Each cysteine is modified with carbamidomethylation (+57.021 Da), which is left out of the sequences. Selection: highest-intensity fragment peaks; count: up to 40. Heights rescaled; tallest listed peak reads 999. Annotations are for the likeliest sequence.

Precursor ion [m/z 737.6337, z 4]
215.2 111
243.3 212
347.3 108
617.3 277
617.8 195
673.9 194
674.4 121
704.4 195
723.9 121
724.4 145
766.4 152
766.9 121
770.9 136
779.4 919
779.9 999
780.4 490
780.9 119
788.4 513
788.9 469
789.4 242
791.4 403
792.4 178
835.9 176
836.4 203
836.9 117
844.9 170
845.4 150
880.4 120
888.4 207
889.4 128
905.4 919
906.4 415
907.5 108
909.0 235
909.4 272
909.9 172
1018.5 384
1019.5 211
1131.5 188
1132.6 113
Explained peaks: 347.3 is y(3), 704.4 is y(6), 791.4 is y(7), 905.4 is y(8), 1018.5 is y(9), 1131.5 is y(10), 880.4 is b(8), 617.3 is b(11)^2, 673.9 is b(12)^2, 788.4 is b(14)^2, 844.9 is b(15)^2, 909.4 is b(16)^2, 888.4 is y(8)-17, 779.4 is b(14)-18^2, 215.2 is a(2), 243.3 is b(2) or y(2)-17, 835.9 is b(15)-18^2 or y(22)^3, 792.4 is y(7) 13C, 889.4 is y(8)-17 13C, 906.4 is y(8) 13C, 1019.5 is y(9) 13C, 1132.6 is y(10) 13C
Peptide call: IEISSHNVHTDLQTLQLINSNQDSLK
Estimated confidence: 99%
Mods: none; Chemical formula: C125H207N37O45; Precursor mass error: +0.3 ppm; Cleavages seen: 11 of 25; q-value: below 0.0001; From protein: O-methyltransferase, family 2 (Tery_3121, Q10ZS1); Residues: 5-30; Protein's organism: Trichodesmium erythraeum; Neutral mass: 2946.506 Da

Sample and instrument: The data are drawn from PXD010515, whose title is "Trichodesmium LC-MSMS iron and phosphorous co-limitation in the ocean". Source species: Trichodesmium erythraeum IMS101. Recorded for this sample: strain: IMS101. Cleaved with trypsin. MS used: Orbitrap Fusion. Fragment masses are of low resolution, good to about 0.5 m/z.